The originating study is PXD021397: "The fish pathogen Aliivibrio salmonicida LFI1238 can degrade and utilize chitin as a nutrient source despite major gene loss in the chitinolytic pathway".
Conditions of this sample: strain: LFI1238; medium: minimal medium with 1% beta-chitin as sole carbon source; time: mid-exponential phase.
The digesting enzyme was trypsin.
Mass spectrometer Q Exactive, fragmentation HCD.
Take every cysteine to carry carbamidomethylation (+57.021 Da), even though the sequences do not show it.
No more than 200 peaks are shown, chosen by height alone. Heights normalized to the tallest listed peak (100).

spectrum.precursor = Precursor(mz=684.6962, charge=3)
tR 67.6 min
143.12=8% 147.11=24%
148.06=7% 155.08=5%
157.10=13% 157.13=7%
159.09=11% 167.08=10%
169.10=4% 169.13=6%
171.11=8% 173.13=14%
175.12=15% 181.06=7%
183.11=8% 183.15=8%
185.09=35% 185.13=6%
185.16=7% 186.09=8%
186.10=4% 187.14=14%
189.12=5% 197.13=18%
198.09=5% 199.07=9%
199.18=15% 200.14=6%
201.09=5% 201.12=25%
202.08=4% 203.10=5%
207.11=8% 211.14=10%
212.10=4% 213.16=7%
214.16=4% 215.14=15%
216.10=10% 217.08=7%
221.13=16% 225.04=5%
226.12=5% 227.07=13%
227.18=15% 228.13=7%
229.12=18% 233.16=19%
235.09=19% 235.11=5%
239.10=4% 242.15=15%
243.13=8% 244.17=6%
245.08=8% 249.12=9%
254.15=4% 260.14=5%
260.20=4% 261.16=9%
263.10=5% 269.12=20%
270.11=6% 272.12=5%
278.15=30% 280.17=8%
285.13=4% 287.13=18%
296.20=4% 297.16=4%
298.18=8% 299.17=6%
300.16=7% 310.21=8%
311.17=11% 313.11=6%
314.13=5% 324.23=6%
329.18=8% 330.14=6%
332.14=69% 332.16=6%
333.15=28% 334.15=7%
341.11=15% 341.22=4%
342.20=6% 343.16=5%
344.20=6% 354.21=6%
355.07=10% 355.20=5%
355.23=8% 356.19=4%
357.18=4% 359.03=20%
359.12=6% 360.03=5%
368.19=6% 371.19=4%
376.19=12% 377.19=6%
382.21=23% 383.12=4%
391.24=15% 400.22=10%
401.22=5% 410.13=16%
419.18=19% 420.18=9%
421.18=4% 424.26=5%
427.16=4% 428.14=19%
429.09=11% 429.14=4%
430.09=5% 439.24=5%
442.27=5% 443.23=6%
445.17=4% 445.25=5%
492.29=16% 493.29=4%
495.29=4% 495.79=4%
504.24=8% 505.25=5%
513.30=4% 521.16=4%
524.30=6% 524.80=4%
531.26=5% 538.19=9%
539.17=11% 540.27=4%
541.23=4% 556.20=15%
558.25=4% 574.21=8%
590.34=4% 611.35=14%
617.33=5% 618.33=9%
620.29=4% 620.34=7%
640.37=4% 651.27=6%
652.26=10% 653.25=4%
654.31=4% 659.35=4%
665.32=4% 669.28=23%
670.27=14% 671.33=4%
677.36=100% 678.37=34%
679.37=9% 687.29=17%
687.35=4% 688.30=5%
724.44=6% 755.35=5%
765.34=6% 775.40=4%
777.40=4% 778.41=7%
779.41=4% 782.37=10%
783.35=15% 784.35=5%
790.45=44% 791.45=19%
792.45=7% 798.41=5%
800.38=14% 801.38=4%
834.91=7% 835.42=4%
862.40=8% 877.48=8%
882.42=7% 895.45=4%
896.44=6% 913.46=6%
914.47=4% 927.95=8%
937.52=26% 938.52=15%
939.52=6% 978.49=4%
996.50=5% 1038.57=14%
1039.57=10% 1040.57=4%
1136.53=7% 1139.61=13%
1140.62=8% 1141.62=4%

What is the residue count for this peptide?
18 residues long.

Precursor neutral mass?
Evaluating 3 × (m/z − 1.00728) gives 2051.067 Da.

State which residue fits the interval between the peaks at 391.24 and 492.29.
The gap amounts to 101.05; the matching residue is threonine (T) at residue mass 101.05.

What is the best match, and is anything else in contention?
EDNSQLLLTTFLGQTIMK
Match confidence: almost certain

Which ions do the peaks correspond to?
147.11 is y(1); 217.08 is a(2); 227.07 is b(2)-H2O; 245.08 is b(2); 260.14 is y(2)-H2O; 269.12 is int(GQT-H2O); 278.15 is y(2); 287.13 is int(GQT); 299.17 is int(LGQ); 311.17 is int(SQL-H2O); 329.18 is int(SQL); 330.14 is int(NSQ); 341.11 is b(3)-H2O; 355.23 is int(QLL); 359.12 is b(3); 391.24 is y(3); 400.22 is int(LGQT); 401.22 is int(LGQT) isotope; 428.14 is b(4)-H2O; 429.14 is b(4)-H2O isotope; 442.27 is int(SQLL); 443.23 is int(NSQL); 445.17 is int(DNSQ); 492.29 is y(4); 493.29 is y(4) isotope; 556.20 is b(5)-H2O; 574.21 is b(5); 618.33 is y(11)-NH3++; 620.34 is y(5); 659.35 is y(6)-H2O; 669.28 is b(6)-H2O; 670.27 is b(6)-NH3; 677.36 is y(6); 678.37 is y(6) isotope; 679.37 is y(6) 2nd isotope; 687.29 is b(6); 688.30 is b(6) isotope; 782.37 is b(7)-H2O; 783.35 is b(7)-NH3; 784.35 is b(7)-NH3 isotope; 790.45 is y(7); 791.45 is y(7) isotope; 792.45 is y(7) 2nd isotope; 800.38 is b(7); 801.38 is b(7) isotope; 895.45 is b(8)-H2O; 896.44 is b(8)-NH3; 913.46 is b(8); 914.47 is b(8) isotope; 937.52 is y(8); 938.52 is y(8) isotope; 939.52 is y(8) 2nd isotope; 996.50 is b(9)-H2O; 1038.57 is y(9); 1039.57 is y(9) isotope; 1040.57 is y(9) 2nd isotope; 1139.61 is y(10); 1140.62 is y(10) isotope; 1141.62 is y(10) 2nd isotope

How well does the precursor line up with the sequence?
The calculated m/z equals 684.6942; accordingly, the error equals +2.9 ppm.

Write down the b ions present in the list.
b2, b3, b5, b6, b7 and b8.